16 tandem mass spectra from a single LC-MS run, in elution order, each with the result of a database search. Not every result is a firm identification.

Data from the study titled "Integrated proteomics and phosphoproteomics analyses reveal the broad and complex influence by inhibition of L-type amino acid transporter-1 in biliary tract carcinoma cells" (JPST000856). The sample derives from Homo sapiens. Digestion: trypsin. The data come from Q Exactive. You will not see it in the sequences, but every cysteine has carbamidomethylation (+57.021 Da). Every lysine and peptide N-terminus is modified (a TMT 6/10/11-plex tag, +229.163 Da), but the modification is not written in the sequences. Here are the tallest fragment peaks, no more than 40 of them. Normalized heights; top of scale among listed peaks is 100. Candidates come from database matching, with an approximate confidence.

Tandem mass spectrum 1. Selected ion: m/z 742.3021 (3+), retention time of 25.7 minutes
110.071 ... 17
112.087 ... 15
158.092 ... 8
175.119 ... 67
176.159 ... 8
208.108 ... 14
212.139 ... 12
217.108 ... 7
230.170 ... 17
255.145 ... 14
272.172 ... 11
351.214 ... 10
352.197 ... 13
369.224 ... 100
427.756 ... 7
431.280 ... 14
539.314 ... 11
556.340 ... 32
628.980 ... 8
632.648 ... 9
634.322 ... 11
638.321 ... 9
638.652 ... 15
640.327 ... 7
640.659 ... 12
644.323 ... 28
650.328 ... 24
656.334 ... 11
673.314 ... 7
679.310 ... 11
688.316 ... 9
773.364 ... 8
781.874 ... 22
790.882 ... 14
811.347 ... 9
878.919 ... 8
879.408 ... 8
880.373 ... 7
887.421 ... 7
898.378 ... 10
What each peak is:
175.119	y1
272.172	y2
369.224	y3
158.092	y1-NH3
255.145	y2-NH3
351.214	y3-H2O
352.197	y3-NH3
556.340	b3-H3PO4
110.071	imm. H
112.087	imm. R-NH3
230.170	whole tag
Candidate: SRT(ph)PS(ph)RHSCSGSS(ph)PPR
Confidence: 0.10
Competing matches: SRT(ph)PSRHS(ph)CSGSS(ph)PPR (0.10); SRT(ph)PSRHSCS(ph)GSS(ph)PPR (0.10); SRT(ph)PSRHSCSGS(ph)S(ph)PPR (0.05)
Positional isomers that this scan does not fully resolve.

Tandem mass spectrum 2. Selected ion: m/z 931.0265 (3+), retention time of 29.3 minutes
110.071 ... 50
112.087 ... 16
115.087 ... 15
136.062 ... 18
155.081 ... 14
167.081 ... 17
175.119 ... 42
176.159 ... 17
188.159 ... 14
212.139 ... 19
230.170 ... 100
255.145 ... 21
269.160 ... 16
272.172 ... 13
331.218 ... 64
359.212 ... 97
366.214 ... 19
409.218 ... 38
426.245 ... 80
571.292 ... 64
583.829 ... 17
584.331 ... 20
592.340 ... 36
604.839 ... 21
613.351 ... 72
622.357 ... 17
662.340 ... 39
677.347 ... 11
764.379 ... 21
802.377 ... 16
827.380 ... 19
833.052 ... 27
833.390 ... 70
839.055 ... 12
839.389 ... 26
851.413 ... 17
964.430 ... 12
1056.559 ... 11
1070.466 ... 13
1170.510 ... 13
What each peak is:
175.119	y1
272.172	y2
426.245	y4
677.347	y7
764.379	y8
851.413	y9
359.212	b1
571.292	b3
802.377	b6
255.145	y2-NH3
409.218	y4-NH3
331.218	a1
155.081	internal-PG
110.071	imm. H
112.087	imm. R-NH3
230.170	whole tag
Candidate: EPDSGSHS(ph)RQSS(ph)T(ph)DSSGGHPGPR
Confidence: 0.10
Competing matches: EPDSGSHS(ph)RQS(ph)S(ph)TDSSGGHPGPR (0.10); EPDSGSHS(ph)RQSS(ph)TDS(ph)SGGHPGPR (0.10); EPDSGSHS(ph)RQS(ph)ST(ph)DSSGGHPGPR (0.10)
Positional isomers that this scan does not fully resolve.

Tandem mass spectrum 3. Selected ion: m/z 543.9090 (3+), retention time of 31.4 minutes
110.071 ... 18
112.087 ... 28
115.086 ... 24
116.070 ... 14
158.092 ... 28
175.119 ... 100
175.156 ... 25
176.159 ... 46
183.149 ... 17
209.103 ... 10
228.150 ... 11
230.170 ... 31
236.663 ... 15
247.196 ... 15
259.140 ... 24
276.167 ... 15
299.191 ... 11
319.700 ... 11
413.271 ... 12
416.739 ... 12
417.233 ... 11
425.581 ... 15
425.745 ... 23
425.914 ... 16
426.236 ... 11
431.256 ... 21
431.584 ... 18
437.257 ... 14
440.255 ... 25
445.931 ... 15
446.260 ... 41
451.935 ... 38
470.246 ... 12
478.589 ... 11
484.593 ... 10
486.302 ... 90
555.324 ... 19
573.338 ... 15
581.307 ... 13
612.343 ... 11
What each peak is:
175.119	y1
276.167	y2
486.302	y4
158.092	y1-NH3
259.140	y2-NH3
555.324	y5-H3PO4
228.150	b2-H3PO4 2+
112.087	imm. R-NH3
230.170	whole tag
Candidate: S(ph)RS(ph)RTS(ph)PITR
Confidence: 0.30
Competing matches: S(ph)RSRT(ph)S(ph)PITR (0.25); S(ph)RS(ph)RT(ph)SPITR (0.15)
Positional isomers that this scan does not fully resolve.

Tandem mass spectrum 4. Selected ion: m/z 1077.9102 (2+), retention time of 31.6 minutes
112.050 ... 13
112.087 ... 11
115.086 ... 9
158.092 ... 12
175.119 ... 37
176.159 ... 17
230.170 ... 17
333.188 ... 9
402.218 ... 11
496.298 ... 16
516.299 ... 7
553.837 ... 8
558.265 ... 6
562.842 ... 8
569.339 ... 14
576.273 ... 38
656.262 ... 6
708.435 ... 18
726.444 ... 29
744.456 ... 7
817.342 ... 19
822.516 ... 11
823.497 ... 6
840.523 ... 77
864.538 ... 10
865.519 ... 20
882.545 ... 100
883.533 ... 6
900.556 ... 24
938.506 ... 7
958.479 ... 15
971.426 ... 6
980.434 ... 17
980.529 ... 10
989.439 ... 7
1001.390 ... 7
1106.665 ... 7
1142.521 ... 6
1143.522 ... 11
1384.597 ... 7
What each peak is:
175.119	y1
333.188	y3
576.273	y6
402.218	b2
958.479	b7
158.092	y1-NH3
558.265	y6-H2O
817.342	y9-H3PO4
1142.521	b9-H3PO4
112.087	imm. R-NH3
230.170	whole tag
Candidate: GDRGEVDS(ph)N(deam)GS(ph)DGGEASR
Confidence: 0.85

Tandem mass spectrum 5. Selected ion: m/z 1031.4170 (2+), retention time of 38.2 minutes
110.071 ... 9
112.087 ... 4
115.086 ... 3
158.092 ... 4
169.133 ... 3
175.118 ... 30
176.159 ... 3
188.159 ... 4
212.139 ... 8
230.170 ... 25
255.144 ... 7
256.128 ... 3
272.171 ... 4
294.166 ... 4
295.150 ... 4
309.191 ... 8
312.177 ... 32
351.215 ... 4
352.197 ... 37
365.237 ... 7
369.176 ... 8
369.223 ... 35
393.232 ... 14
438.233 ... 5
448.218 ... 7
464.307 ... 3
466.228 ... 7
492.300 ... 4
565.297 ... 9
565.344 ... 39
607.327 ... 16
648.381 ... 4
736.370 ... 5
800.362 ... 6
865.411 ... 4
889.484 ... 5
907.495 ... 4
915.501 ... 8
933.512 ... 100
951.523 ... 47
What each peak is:
175.118	y1
312.177	y2
800.362	y7
393.232	b1
492.300	b2
607.327	b3
736.370	b4
865.411	b5
158.092	y1-NH3
294.166	y2-H2O
295.150	y2-NH3
365.237	a1
464.307	a2
110.071	imm. H
112.087	imm. R-NH3
230.170	whole tag
Candidate: YVDEENS(ph)DGETSNHR via the M+1 peak
Confidence: 0.80

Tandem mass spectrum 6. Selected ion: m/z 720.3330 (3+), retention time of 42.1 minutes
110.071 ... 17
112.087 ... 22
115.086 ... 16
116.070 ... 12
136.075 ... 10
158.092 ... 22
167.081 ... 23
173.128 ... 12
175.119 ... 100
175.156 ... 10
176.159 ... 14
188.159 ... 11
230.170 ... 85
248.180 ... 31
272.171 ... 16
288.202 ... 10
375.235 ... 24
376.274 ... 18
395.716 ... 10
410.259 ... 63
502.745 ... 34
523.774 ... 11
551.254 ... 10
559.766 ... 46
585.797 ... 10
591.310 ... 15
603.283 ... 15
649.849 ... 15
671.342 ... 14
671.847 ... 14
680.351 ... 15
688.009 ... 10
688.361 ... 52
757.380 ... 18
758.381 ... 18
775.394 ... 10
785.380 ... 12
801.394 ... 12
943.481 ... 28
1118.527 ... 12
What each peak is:
175.119	y1
288.202	y2
375.235	y3
591.310	y5
688.361	y6
775.394	y7
1118.527	b8
559.766	b8 2+
158.092	y1-NH3
671.342	y6-NH3
757.380	y7-H2O
943.481	y9-H3PO4
801.394	b5-NH3
551.254	b8-NH3 2+
112.087	imm. R-NH3
230.170	whole tag
Candidate: ERESSANN(deam)S(ph)VSPSESLR
Confidence: 0.60
Competing matches: ERESSAN(deam)NS(ph)VSPSESLR (0.25)

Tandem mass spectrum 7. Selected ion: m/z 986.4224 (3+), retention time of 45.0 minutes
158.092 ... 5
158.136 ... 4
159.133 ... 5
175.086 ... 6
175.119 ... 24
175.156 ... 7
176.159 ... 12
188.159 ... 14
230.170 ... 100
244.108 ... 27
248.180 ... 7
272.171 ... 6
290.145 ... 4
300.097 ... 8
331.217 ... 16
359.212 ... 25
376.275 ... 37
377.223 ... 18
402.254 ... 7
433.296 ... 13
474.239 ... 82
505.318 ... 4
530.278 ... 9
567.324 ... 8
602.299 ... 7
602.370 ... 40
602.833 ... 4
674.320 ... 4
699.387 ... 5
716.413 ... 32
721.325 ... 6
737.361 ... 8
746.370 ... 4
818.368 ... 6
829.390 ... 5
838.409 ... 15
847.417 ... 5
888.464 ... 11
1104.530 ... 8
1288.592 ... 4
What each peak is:
376.275	y1
505.318	y2
602.370	y3
716.413	y4
888.464	y6
1104.530	y8
359.212	b1
474.239	b2
602.299	b3
699.387	y4-NH3
1288.592	y10-H2O
331.217	a1
230.170	whole tag
Candidate: EN(deam)QS(ph)EGKGS(ph)DSDSEGDNPEK
Confidence: 0.90

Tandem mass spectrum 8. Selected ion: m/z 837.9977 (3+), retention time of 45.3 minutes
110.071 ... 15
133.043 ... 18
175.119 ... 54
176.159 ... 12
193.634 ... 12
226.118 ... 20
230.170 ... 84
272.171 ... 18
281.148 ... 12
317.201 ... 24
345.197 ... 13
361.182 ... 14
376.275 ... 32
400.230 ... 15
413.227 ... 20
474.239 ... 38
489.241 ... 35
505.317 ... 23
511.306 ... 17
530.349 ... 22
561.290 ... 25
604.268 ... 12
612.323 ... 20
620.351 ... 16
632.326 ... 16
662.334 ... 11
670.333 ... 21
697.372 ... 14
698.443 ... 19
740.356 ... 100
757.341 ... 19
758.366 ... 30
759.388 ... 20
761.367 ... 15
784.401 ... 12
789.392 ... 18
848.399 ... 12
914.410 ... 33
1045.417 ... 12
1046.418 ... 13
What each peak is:
175.119	y1
361.182	y3
489.241	y4
604.268	y5
317.201	b1
561.290	b3
632.326	b4
761.367	b5
848.399	b6
697.372	b5-CH4SO
784.401	b6-CH4SO
133.043	imm. C(cam)
230.170	whole tag
Candidate: SPM(ox)AESLDGGCSSS(ph)SEDQGER via the M+1 peak
Confidence: 0.25
Competing matches: SPM(ox)AESLDGGCSS(ph)SSEDQGER via the M+1 peak (0.25); SPM(ox)AESLDGGCSSSS(ph)EDQGER via the M+1 peak (0.20); SPM(ox)AESLDGGCS(ph)SSSEDQGER via the M+1 peak (0.20)
Positional isomers that this scan does not fully resolve.

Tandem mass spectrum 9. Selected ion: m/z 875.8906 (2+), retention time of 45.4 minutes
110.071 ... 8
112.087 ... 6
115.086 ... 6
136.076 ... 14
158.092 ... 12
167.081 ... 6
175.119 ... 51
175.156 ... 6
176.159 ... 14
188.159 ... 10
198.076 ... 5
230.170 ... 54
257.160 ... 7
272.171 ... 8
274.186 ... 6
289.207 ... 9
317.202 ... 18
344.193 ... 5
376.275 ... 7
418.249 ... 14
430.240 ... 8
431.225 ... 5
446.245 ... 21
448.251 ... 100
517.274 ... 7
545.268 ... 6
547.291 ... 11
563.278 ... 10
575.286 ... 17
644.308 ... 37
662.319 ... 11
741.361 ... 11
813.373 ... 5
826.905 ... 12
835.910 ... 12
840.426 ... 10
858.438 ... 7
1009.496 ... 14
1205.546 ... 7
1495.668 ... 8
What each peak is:
175.119	y1
274.186	y2
448.251	y4
563.278	y5
317.202	b1
446.245	b2
575.286	b3
662.319	b4
858.438	b6
158.092	y1-NH3
257.160	y2-NH3
344.193	y3-NH3
430.240	y4-H2O
431.225	y4-NH3
545.268	y5-H2O
644.308	b4-H2O
741.361	b5-H2O
840.426	b6-H2O
1205.546	b9-H3PO4
289.207	a1
418.249	a2
547.291	a3
826.905	precursor-H3PO4 2+
112.087	imm. R-NH3
136.076	imm. Y
230.170	whole tag
Candidate: SEESPVYS(ph)N(deam)SSVR
Confidence: 0.90

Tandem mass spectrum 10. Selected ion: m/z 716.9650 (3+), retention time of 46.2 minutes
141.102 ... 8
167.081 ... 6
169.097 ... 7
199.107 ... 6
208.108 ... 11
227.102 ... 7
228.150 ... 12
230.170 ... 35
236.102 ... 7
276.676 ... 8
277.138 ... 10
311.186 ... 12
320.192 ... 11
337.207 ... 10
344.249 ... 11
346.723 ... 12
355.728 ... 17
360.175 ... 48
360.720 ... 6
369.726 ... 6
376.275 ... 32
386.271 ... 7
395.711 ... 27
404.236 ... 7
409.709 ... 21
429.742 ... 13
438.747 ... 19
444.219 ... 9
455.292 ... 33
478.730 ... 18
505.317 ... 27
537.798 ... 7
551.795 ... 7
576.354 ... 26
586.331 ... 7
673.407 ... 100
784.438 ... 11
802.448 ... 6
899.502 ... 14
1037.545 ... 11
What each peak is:
376.275	y1
505.317	y2
576.354	y3
673.407	y4
337.207	y4 2+
802.448	y5
899.502	y6
386.271	b1
277.138	b2 2+
784.438	y5-H2O
455.292	b2-H3PO4
228.150	b2-H3PO4 2+
276.676	b3-H3PO4 2+
360.175	b4-H3PO4 2+
409.709	b5-H3PO4 2+
141.102	internal-PA-CO
169.097	internal-PA
199.107	internal-PE-CO
227.102	internal-PE
230.170	whole tag
Candidate: RS(ph)PS(ph)VS(ph)S(ph)PEPAEK
Confidence: 0.99

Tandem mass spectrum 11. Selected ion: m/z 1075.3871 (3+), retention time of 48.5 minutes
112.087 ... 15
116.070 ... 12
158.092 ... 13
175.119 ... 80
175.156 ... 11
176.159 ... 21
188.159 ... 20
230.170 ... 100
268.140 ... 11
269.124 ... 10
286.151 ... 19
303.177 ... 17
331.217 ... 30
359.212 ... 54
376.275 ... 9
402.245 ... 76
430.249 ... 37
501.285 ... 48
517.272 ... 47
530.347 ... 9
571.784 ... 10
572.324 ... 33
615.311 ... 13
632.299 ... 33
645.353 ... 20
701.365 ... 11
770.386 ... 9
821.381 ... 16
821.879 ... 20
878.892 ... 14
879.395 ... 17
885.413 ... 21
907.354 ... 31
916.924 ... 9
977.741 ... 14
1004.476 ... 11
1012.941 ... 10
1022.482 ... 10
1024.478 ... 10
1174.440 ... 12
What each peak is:
175.119	y1
303.177	y2
402.245	y3
517.272	y4
632.299	y5
907.354	y7
359.212	b1
430.249	b2
501.285	b3
572.324	b4
701.365	b5
158.092	y1-NH3
286.151	y2-NH3
770.386	b6-H3PO4
885.413	b7-H3PO4
821.381	b13-H3PO4 2+
878.892	b14-H3PO4 2+
331.217	a1
112.087	imm. R-NH3
230.170	whole tag
821.879	b13-H3PO4 2+ isotope
879.395	b14-H3PO4 2+ isotope
Candidate: EAAAES(ph)DRELNEDDS(ph)T(ph)DCDDDVQR
Confidence: 0.90

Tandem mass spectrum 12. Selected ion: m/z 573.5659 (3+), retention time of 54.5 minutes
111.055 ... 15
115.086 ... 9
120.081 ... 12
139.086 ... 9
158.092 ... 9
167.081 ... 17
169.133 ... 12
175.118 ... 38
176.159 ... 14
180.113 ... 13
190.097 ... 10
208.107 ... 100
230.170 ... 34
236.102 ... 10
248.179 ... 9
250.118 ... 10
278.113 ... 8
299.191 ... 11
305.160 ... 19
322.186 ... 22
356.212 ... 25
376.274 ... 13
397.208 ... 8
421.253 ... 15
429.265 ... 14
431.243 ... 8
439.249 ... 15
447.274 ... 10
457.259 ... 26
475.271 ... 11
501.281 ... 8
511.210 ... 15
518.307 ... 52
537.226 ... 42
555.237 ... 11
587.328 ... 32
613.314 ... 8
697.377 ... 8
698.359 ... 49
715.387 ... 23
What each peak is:
175.118	y1
322.186	y2
421.253	y3
518.307	y4
555.237	b3
158.092	y1-NH3
305.160	y2-NH3
501.281	y4-NH3
587.328	y5-H3PO4
715.387	y6-H3PO4
356.212	b2-H3PO4
457.259	b3-H3PO4
537.226	b3-H2O
120.081	imm. F
230.170	whole tag
Candidate: S(ph)GTSS(ph)PQS(ph)PVFR
Confidence: 0.60
Competing matches: S(ph)GTS(ph)SPQS(ph)PVFR (0.15); SGTS(ph)S(ph)PQS(ph)PVFR (0.05)
Positional isomers that this scan does not fully resolve.

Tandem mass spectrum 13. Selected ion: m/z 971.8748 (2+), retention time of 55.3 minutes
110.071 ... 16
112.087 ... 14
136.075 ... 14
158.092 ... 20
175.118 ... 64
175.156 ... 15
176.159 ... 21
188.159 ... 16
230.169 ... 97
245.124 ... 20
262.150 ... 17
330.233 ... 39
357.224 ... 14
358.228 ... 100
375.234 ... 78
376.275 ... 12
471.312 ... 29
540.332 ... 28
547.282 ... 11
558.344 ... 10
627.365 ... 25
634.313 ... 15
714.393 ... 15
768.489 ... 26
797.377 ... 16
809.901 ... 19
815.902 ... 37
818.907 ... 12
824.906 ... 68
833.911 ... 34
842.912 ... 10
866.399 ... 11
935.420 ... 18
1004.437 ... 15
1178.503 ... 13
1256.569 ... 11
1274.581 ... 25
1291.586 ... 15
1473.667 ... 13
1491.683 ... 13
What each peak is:
175.118	y1
262.150	y2
375.234	y3
547.282	y5
634.313	y6
797.377	y7
358.228	b1
471.312	b2
558.344	b3
158.092	y1-NH3
245.124	y2-NH3
357.224	y3-H2O
866.399	y8-H3PO4
540.332	b3-H2O
627.365	b4-H3PO4
714.393	b5-H3PO4
330.233	a1
112.087	imm. R-NH3
136.075	imm. Y
230.169	whole tag
Candidate: QLSS(ph)SS(ph)S(ph)YSGDISR
Confidence: 0.55
Competing matches: QLSSS(ph)S(ph)S(ph)YSGDISR (0.25); QLSS(ph)S(ph)SS(ph)YSGDISR (0.05); QLS(ph)SSS(ph)S(ph)YSGDISR (0.05)
Positional isomers that this scan does not fully resolve.

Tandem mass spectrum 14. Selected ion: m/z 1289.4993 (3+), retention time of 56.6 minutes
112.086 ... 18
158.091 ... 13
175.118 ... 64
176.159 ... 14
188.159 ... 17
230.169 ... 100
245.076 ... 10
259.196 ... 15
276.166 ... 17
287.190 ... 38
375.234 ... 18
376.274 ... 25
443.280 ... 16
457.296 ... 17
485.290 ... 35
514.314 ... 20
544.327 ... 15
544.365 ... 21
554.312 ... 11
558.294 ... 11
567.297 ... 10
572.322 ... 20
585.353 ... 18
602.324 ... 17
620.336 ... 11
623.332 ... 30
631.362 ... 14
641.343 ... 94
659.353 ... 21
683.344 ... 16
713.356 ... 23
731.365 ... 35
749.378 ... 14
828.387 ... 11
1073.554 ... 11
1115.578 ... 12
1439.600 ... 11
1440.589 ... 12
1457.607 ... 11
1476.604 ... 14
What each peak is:
175.118	y1
276.166	y2
375.234	y3
620.336	y6
749.378	y7
567.297	y10 2+
287.190	b1
485.290	b3
572.322	b4
158.091	y1-NH3
602.324	y6-H2O
731.365	y7-H2O
1115.578	y10-H2O
558.294	y10-H2O 2+
554.312	b4-H2O
641.343	b5-H3PO4
1457.607	b12-H3PO4
259.196	a1
457.296	a3
544.327	a4
245.076	internal-DE
112.086	imm. R-NH3
230.169	whole tag
Candidate: GPTSS(ph)PCEEEGDEGEEDRT(ph)S(ph)DLRDEASSVTR
Confidence: 0.35
Competing matches: GPTSS(ph)PCEEEGDEGEEDRTS(ph)DLRDEASS(ph)VTR (0.15); GPTSS(ph)PCEEEGDEGEEDRT(ph)SDLRDEASS(ph)VTR (0.15); GPTSS(ph)PCEEEGDEGEEDRTS(ph)DLRDEAS(ph)SVTR (0.10)
Positional isomers that this scan does not fully resolve.

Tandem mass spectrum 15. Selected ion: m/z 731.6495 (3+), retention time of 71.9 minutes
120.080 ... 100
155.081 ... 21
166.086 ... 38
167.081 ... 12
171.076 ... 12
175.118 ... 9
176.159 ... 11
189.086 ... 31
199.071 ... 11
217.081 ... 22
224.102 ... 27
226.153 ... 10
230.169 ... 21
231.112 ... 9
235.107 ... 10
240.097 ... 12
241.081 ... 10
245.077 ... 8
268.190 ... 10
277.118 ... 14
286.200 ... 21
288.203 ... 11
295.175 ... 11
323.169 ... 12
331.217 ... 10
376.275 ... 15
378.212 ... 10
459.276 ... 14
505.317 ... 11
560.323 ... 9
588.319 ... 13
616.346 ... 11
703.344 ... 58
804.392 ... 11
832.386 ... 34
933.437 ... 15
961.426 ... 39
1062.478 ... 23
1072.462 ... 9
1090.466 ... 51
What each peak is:
166.086	y1
331.217	b1
459.276	b2
588.319	b3
703.344	b4
832.386	b5
961.426	b6
1090.466	b7
277.118	y2-H2O
1072.462	b7-H2O
560.323	a3
804.392	a5
933.437	a6
1062.478	a7
155.081	internal-PG
171.076	internal-ST-H2O
189.086	internal-ST
199.071	internal-SE-H2O
217.081	internal-SE
245.077	internal-ED
120.080	imm. F
230.169	whole tag
Candidate: TQEDEEEISTS(ph)PGVSEF
Confidence: 0.65
Competing matches: TQEDEEEIS(ph)TSPGVSEF (0.20); TQEDEEEIST(ph)SPGVSEF (0.10); TQEDEEEISTSPGVS(ph)EF (0.05)
Positional isomers that this scan does not fully resolve.

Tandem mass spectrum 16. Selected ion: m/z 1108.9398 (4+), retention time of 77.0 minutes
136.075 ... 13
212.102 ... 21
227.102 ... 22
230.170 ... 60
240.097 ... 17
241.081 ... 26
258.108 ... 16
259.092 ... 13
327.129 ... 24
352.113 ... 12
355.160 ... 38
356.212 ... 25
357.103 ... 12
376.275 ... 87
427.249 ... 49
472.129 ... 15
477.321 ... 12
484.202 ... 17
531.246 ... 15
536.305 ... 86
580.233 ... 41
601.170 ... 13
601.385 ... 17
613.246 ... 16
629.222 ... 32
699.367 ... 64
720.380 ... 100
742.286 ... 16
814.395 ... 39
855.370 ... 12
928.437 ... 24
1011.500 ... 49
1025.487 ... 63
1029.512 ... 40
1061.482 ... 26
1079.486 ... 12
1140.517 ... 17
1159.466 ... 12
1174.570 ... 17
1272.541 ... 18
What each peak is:
376.275	y1
536.305	y2
699.367	y3
814.395	y4
928.437	y5
1025.487	y6
1140.517	y7
629.222	b9 2+
356.212	b2-H3PO4
427.249	b3-H3PO4
1159.466	b9-H3PO4
580.233	b9-H3PO4 2+
1272.541	b10-H3PO4
212.102	internal-PN
227.102	internal-PE
240.097	internal-EQ-H2O
241.081	internal-EE-H2O
258.108	internal-EQ
259.092	internal-EE
327.129	internal-DPN
355.160	internal-PEQ
484.202	internal-PEQE
613.246	internal-PEQEE
742.286	internal-PEQEEE
136.075	imm. Y
230.170	whole tag
Candidate: GS(ph)APHS(ph)ESDLPEQEEEILGS(ph)DDDEQEDPNDYCK
Confidence: 0.50
Competing matches: GS(ph)APHSES(ph)DLPEQEEEILGS(ph)DDDEQEDPNDYCK (0.35)
Positional isomers that this scan does not fully resolve.